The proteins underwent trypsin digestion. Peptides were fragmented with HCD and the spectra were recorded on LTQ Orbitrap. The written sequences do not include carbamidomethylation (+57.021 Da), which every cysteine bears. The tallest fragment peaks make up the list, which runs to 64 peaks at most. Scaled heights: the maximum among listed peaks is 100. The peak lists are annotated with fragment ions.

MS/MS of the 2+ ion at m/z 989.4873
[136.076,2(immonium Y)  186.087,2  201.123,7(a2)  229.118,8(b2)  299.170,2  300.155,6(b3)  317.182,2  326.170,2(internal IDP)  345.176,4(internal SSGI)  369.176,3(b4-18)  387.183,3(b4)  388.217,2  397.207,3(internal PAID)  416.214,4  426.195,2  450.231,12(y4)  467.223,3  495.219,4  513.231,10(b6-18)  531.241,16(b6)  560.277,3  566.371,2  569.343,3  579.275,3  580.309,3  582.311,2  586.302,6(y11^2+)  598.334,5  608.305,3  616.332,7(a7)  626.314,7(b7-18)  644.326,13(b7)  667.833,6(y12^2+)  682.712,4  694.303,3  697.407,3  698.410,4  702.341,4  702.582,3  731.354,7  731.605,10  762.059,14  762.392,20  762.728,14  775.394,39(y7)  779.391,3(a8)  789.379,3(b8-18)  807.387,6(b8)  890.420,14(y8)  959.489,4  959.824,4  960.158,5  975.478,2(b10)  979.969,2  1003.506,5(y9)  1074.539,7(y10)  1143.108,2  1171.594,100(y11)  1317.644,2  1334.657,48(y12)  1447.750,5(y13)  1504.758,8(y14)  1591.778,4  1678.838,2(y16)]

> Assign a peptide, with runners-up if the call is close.
  DIASSGIYPAIDPLDSTSR (prob. 99%)

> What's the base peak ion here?
Peak m/z 1171.594 -> y11: the last 11 residues (PAIDPLDSTSR), charge 1+.